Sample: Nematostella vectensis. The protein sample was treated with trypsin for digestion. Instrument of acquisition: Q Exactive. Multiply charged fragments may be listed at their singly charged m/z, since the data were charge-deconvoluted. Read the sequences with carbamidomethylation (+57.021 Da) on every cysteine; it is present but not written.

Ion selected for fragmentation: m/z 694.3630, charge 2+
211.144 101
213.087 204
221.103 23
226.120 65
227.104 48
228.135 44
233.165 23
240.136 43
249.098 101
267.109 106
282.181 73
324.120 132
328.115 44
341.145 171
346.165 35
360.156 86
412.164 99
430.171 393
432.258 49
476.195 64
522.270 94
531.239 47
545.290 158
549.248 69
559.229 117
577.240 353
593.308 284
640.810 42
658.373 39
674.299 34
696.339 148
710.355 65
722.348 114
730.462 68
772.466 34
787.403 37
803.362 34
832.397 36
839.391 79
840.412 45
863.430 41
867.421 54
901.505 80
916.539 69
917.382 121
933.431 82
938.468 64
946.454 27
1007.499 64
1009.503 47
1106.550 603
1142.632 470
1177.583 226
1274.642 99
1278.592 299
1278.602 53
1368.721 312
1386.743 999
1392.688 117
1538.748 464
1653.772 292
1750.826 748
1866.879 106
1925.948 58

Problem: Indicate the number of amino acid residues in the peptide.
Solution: 13 residues in total.

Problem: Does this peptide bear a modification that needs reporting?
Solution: No modification to report.

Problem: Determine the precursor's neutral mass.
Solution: 1386.711 Da, obtained as 2 × (m/z − 1.00728).

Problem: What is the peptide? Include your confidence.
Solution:
* LPAPAVEYDGVTR: 99%

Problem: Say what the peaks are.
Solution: y10 (1106.550) | y11 (1177.583) | b2 (211.144) | y12 (1274.642) | y7 (839.391) | b3 (282.181) | y6 (710.355) | y8 (938.468) | y4 (432.258) | y9 (1009.503)

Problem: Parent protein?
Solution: Succinate--hydroxymethylglutarate CoA-transferase (NEMVEDRAFT_v1g82280, A7RHH7), residues 349 to 361.

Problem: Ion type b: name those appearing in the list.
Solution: b2 and b3.

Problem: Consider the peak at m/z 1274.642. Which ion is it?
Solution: The peak at m/z 1274.642 is y12: the last 12 residues (PAPAVEYDGVTR), charge 1+.

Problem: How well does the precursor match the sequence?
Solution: Theoretical m/z 694.3644; mass error -2.1 ppm.